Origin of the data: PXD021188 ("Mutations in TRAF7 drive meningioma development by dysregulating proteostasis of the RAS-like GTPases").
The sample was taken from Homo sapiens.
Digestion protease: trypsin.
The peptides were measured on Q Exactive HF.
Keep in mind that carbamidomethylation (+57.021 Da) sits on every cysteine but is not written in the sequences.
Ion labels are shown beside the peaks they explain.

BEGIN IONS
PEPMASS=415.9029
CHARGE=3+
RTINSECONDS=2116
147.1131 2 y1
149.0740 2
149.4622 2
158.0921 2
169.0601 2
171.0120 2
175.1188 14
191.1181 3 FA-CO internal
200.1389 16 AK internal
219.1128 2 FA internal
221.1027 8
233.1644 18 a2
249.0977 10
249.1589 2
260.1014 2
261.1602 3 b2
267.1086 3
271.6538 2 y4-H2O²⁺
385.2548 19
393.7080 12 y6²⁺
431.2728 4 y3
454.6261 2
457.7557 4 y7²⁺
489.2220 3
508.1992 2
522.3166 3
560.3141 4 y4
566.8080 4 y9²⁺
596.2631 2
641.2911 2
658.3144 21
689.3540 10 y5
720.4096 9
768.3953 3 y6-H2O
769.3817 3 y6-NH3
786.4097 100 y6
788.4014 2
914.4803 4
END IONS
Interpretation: IFAKPEEQRK
P(correct): 99%
Next best: -
Modified residues: none | Molecular formula: C56H92N16O16 | Monoisotopic mass: 1244.6877 Da | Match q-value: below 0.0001 | Organism: Homo sapiens | Observed mass: 1244.687 Da